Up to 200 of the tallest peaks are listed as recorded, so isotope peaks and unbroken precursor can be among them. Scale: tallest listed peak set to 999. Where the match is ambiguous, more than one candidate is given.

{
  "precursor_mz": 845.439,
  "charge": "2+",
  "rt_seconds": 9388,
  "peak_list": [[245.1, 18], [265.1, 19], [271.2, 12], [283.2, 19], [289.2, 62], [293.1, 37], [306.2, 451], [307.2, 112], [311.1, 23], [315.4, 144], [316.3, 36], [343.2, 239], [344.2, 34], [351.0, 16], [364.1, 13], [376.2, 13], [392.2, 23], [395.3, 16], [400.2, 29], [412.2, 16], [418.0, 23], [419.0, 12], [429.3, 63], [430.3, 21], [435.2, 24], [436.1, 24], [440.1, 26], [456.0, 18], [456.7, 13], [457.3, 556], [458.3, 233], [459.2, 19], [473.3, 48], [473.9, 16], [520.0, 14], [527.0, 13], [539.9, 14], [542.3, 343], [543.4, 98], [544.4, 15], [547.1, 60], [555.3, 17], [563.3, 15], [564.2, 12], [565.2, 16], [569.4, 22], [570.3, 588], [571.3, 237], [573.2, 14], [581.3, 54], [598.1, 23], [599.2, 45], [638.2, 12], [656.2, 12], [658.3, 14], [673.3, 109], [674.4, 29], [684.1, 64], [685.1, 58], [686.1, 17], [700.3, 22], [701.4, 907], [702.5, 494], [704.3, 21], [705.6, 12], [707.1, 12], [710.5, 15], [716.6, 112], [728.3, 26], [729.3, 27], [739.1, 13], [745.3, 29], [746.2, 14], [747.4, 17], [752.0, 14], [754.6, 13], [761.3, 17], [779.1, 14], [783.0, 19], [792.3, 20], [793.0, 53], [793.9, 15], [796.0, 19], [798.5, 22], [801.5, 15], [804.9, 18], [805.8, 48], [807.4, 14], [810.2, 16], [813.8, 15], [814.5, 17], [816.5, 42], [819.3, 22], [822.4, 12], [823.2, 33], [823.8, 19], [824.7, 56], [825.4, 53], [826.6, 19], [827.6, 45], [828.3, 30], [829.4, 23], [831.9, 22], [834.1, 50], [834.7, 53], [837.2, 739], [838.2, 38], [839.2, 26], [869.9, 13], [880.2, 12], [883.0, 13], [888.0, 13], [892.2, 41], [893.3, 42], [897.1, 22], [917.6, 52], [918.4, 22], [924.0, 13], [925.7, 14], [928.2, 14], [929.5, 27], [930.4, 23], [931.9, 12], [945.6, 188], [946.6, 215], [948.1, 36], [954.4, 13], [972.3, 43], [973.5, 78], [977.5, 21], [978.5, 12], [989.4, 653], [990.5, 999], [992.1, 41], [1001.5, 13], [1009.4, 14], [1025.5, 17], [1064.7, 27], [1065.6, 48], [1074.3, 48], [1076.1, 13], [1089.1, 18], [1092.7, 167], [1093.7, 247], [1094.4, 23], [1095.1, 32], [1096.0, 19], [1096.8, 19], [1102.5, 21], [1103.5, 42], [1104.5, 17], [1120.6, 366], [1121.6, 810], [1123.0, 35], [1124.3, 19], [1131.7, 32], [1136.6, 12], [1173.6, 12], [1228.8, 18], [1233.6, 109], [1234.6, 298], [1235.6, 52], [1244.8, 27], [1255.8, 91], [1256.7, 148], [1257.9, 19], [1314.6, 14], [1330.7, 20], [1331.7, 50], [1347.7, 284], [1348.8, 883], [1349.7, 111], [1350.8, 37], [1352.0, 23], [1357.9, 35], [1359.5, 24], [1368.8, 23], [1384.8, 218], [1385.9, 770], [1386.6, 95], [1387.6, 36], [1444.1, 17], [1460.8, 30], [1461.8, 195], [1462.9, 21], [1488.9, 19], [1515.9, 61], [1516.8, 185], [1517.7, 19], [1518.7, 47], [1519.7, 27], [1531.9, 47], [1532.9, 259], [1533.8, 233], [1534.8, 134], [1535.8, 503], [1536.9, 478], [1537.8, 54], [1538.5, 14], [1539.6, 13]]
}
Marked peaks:
* 306.2 = y2 +MR
* 435.2 = y3 +E
* 745.3 = y5 +FY
* 989.4 = y7 +PF
* 1120.6 = y8 +M
* 1233.6 = y9 +I
* 1347.7 = y10 +N
* 343.2 = b1 +[TMT6plex]-L
* 457.3 = b2 +N
* 570.3 = b3 +I
* 701.4 = b4 +M
* 798.5 = b5 +P
* 945.6 = b6 +F
* 1092.7 = b7 +F
* 1255.8 = b8 +Y
* 1384.8 = b9 +E
* 1515.9 = b10 +M
* 289.2 = y2-NH3
* 581.3 = y4-NH3
* 728.3 = y5-NH3
* 1102.5 = y8-H2O
* 1103.5 = y8-NH3
* 429.3 = a2
* 542.3 = a3
* 917.6 = a6
* 458.3 = b2 isotope
* 571.3 = b3 isotope
* 702.5 = b4 isotope
* 746.2 = y5 isotope
* 1104.5 = y8-NH3 isotope
Top candidate: [TMT6plex]-LNIMPFFYEMR - 99%
Formula: C77[13C]4H121N16[15N]O18S2 | Monoisotopic mass: 1688.8621 Da | Matched intensity: 36% | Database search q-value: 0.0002 | From protein: 60S acidic ribosomal protein P0 (PAPYR_723, A0ABQ8UW67) | Protein positions: 181-191 | Species: Paratrimastix pyriformis | Neutral mass: 1688.863 Da | Order not fixed by the main ion series: none

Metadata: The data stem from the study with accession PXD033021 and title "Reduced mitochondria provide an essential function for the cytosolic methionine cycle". Sample: Paratrimastix pyriformis. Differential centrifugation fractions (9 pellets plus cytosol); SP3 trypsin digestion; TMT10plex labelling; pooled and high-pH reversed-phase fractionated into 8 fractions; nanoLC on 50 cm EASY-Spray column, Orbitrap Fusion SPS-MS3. Digestion enzyme: trypsin. Instrument used: Orbitrap Fusion. Fragmentation used: CID. Fragment masses are of low resolution, good to about 0.5 m/z.